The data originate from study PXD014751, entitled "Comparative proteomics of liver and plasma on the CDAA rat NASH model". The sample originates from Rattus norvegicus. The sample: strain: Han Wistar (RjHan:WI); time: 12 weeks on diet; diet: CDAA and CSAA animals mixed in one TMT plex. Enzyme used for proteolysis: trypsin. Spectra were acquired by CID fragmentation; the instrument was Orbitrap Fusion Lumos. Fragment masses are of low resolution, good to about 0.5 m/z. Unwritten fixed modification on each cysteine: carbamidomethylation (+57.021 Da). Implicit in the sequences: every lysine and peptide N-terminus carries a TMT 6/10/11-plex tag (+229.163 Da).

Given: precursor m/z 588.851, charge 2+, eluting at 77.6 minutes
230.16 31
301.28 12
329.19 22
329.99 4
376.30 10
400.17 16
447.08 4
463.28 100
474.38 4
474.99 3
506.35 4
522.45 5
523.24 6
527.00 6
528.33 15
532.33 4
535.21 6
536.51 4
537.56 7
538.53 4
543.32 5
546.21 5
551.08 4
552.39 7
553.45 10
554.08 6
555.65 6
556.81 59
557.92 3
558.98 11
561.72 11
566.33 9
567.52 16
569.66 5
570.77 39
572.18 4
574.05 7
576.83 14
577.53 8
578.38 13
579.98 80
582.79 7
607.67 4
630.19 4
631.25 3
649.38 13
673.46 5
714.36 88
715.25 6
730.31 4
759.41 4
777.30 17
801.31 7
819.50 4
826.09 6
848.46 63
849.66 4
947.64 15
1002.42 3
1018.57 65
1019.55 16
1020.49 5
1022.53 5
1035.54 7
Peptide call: VAQADSK (0.99)
PTMs: only the fixed ones
Molecular formula: C45[13C]8H91N11[15N]2O16
Calculated monoisotopic mass: 1175.6916 Da
Explained intensity: 49%
Bond coverage: 6 of 6
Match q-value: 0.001
Protein: RALBP1 associated Eps domain containing 1 (Reps1, A0ABK0LDV5)
Location: 670-676
Species: Rattus norvegicus
Precursor neutral mass: 1175.687 Da
Identified fragments:
301.28  a1
329.19  b1
376.30  y1
400.17  b2
463.28  y2
528.33  b3
578.38  y3
579.98  precursor-H2O 2+
649.38  y4
714.36  b5
715.25  b5 13C
759.41  y5-H2O
777.30  y5
801.31  b6
848.46  y6